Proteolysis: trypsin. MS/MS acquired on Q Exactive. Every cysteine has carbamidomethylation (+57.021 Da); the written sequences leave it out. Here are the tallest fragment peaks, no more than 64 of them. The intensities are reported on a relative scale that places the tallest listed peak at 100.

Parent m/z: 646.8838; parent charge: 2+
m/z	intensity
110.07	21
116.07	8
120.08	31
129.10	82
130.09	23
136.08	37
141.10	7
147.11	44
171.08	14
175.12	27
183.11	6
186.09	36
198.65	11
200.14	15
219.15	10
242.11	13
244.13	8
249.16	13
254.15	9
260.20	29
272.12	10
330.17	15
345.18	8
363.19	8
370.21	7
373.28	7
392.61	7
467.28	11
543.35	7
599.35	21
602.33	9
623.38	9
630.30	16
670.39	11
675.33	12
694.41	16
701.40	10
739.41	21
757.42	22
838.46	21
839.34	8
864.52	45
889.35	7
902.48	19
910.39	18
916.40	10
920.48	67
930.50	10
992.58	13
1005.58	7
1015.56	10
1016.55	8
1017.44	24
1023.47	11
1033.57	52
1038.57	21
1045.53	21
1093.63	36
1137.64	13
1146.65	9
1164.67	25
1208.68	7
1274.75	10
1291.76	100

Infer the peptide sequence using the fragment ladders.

The 2+ precursor ion, m/z 646.8838, has neutral mass 1291.753 Da.

For the y series, read from the C-terminus and start from water plus a proton (19.018):
y1 147.11: +128.09 = K
y2 260.20: +113.09 = L/I
y3 373.28: +113.08 = L/I
y5 623.38: +250.10 = maybe S + Y; order not shown
y6 694.41: +71.03 = A
y8 864.52: +170.11 = maybe A + V, or G + L/I; order not shown
y9 992.58: +128.06 = Q
y10 1093.63: +101.05 = T
y11 1164.67: +71.04 = A
Spacing between the final y ion and MH+: 128.09 = K

b ions read from the N-terminal end; the starting point is a proton (1.007):
b2 200.14: +199.13 = maybe A + K; order not shown
b? 599.35: +399.21 = an unresolved gap
b? 670.39: +71.04 = A
b? 757.42: +87.03 = S
b? 920.48: +163.06 = Y
b? 1033.57: +113.09 = L/I
b? 1146.65: +113.08 = L/I
What is left from the last b ion to MH+ less water: 128.10 = K

That gives KATQ<gap 170.11>ASYLLK; these steps do not settle the rest. Leu and Ile weigh the same, so both are written L.

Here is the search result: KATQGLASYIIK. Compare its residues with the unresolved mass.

GL accounts for the 170.11 gap (calc. 170.106).
Peptide mass: 1291.750 Da (calculated).

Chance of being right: 99%
Interpreted peaks: 129.10 y1-H2O+, 130.09 y1-NH3+, 136.08 Imm-Y, 147.11 y1+, 183.11 b2-NH3+, 186.09 internal-QG, 200.14 b2+, 260.20 y2+, 370.21 b8-H2O++, 373.28 y3+, 599.35 b6+, 623.38 y5+, 670.39 b7+, 694.41 y6+, 739.41 b8-H2O+, 757.42 b8+, 864.52 y8+, 902.48 b9-H2O+, 920.48 b9+, 992.58 y9+, 1005.58 a10+, 1015.56 b10-H2O+, 1016.55 b10-NH3+, 1033.57 b10+, 1093.63 y10+, 1146.65 b11+, 1164.67 y11+
Probably co-isolated: DGVIADMDTTEK/2 at m/z 647.80, with 272.12 b3+, 839.34 y7+, 910.39 y8+, 1023.47 y9+